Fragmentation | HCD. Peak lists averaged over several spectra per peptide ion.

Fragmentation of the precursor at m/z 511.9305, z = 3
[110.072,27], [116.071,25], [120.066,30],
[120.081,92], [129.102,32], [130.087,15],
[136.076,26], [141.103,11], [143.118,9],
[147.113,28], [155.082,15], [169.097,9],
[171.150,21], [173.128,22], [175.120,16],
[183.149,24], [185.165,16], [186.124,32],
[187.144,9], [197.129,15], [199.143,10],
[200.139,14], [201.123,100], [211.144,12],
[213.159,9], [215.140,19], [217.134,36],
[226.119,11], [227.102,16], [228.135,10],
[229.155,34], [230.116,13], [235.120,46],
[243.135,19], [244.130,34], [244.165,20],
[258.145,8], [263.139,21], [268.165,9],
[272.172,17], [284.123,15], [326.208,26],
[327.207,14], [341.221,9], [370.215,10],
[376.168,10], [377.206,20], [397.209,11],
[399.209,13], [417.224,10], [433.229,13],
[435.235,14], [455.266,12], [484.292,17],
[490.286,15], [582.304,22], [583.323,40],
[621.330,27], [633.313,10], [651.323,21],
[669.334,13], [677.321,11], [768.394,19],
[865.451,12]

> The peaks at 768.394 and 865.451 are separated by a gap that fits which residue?
A difference of 97.057 is observed; it matches proline (P), residue mass 97.053.

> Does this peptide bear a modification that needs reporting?
None to report.

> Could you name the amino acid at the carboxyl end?
The residue is lysine (K).

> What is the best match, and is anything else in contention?
HPSLFSPFMLTEK
Est. probability: 0.99

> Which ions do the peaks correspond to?
imm(H) at 110.07, imm(F) at 120.08, y1-H2O at 129.10, y1-NH3 at 130.09, y1 at 147.11, b2 at 235.12, y2-H2O at 258.15, int. PFM at 376.17, y3 at 377.21, b4-H2O at 417.22, y7 2+ at 433.23, b4 at 435.24, y4 at 490.29, b5 at 582.30, y5 at 621.33, b6-H2O at 651.32, b6 at 669.33, y6 at 768.39, y7 at 865.45

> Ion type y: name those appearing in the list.
y1, y3, y4, y5, y6 and y7.

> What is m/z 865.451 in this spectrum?
Ion: y7. m/z: 865.451. Corresponds to the last 7 residues (PFMLTEK), charge 1+.

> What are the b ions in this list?
b2, b4, b5 and b6.